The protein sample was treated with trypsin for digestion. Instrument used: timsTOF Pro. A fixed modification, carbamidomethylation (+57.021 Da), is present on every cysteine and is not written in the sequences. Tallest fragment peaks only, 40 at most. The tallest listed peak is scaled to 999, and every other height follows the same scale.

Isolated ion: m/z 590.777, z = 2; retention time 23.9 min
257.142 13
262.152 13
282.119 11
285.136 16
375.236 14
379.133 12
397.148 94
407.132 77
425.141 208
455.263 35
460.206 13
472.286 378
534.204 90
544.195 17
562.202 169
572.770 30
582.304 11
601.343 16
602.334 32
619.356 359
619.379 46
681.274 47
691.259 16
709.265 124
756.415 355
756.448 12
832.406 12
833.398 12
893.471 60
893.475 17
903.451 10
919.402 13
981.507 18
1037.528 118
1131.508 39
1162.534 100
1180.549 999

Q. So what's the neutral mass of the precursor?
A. From (m/z − 1.00728) × 2 we get 1179.539 Da.

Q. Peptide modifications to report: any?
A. Yes, the following: formylation on the N-terminus.

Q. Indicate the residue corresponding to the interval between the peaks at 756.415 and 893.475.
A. Spacing 137.060 -> histidine (H), residue mass 137.059.

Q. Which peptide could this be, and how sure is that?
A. [Formyl]-DGSHHFPISR - strong, 85%

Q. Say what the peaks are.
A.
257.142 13 int. HF-CO
262.152 13 y2
282.119 11 int. GSH
285.136 16 int. HF
375.236 14 y3
379.133 12 none
397.148 94 a4
407.132 77 b4-H2O
425.141 208 b4
455.263 35 y4-NH3
460.206 13 b8++
472.286 378 y4
534.204 90 a5
544.195 17 b5-H2O
562.202 169 b5
572.770 30 none
582.304 11 none
601.343 16 y5-H2O
602.334 32 y5-NH3
619.356 359 y5
619.379 46 none
681.274 47 a6
691.259 16 b6-H2O
709.265 124 b6
756.415 355 y6
756.448 12 none
832.406 12 none
833.398 12 none
893.471 60 none
893.475 17 y7
903.451 10 none
919.402 13 b8
981.507 18 none
1037.528 118 y9
1131.508 39 none
1162.534 100 none
1180.549 999 precursor

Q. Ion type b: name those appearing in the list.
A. b4, b5, b6 and b8.